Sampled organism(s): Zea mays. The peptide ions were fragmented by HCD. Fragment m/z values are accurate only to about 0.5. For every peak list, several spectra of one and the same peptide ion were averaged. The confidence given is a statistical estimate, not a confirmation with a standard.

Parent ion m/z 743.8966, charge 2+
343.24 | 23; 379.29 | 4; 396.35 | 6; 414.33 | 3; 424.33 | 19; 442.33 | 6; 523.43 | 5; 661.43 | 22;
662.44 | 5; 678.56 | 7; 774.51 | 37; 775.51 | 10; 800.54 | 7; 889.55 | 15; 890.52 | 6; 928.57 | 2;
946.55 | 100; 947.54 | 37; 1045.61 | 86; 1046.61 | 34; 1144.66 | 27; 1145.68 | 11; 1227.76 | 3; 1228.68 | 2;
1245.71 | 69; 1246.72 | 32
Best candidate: IQTVVGDIATQGER (0.99)
Modifications: none
Chemical formula: C62H107N19O23
Monoisotopic mass: 1485.7787 Da
Bond coverage: 7 of 13
Stretches of unproven order: I1-Q2, A9-R14
Fragment matches:
343.24 | 23 = b3; 379.29 | 4 = ?; 396.35 | 6 = ?; 414.33 | 3 = a4; 424.33 | 19 = b4-H2O; 442.33 | 6 = b4; 523.43 | 5 = b5-H2O; 661.43 | 22 = y6;
662.44 | 5 = y6 isotope; 678.56 | 7 = y13-H2O++; 774.51 | 37 = y7; 775.51 | 10 = y7 isotope; 800.54 | 7 = ?; 889.55 | 15 = y8; 890.52 | 6 = y8 isotope; 928.57 | 2 = y9-H2O;
946.55 | 100 = y9; 947.54 | 37 = y9 isotope; 1045.61 | 86 = y10; 1046.61 | 34 = y10 isotope; 1144.66 | 27 = y11; 1145.68 | 11 = y11 isotope; 1227.76 | 3 = y12-H2O; 1228.68 | 2 = ?;
1245.71 | 69 = y12; 1246.72 | 32 = y12 isotope